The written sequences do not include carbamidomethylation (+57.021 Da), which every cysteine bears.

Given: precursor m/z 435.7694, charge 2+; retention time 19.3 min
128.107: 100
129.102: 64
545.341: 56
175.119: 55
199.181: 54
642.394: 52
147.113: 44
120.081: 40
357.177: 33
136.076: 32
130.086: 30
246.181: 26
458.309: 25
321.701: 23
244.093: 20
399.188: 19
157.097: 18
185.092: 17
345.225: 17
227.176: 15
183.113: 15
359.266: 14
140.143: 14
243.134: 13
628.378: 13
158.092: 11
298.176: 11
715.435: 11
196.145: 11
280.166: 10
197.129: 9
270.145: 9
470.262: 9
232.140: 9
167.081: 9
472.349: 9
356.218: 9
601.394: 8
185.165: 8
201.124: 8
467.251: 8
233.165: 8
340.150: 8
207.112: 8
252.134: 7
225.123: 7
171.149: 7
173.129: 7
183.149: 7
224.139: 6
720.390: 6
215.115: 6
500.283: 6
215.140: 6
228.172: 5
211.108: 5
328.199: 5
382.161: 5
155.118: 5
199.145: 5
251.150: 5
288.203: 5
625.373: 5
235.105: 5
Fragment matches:
m/z 147.113: y1+
m/z 246.181: y2+
m/z 359.266: y3+
m/z 472.349: y4+
m/z 601.394: y5+
m/z 715.435: y6+
m/z 270.145: b2+
m/z 399.188: b3+
m/z 129.102: y1-H2O+
m/z 130.086: y1-NH3+
m/z 228.172: y2-H2O+
m/z 252.134: b2-H2O+
m/z 382.161: b3-NH3+
m/z 128.107: a1+
m/z 356.218: int ELL
m/z 357.177: int NEL
m/z 470.262: int NELL
Best match: [+42.0106]-LNELLVK
Probability: 90%
Modifications: acetylation on the N-terminus
Chemical formula: C40H71N9O12
Calculated monoisotopic mass: 869.5222 Da
Mass error: +2.3 ppm
Bond coverage: 6 of 6
Protein match: Heat shock protein 75 kDa, mitochondrial (TRAP1, Q12931)
Neutral mass: 869.524 Da
Residues the ladder does not order: none

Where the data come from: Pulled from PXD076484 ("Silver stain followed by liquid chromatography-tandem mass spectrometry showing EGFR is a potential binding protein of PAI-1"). organism=Homo sapiens. The sample: strain: Panc-1; material: pancreatic ductal adenocarcinoma cells; treatment: pull-down with bait Flag-PAI-1; extract: anti-Flag immunoprecipitate. Protease used: trypsin. Spectra were recorded on Q Exactive Plus using HCD fragmentation.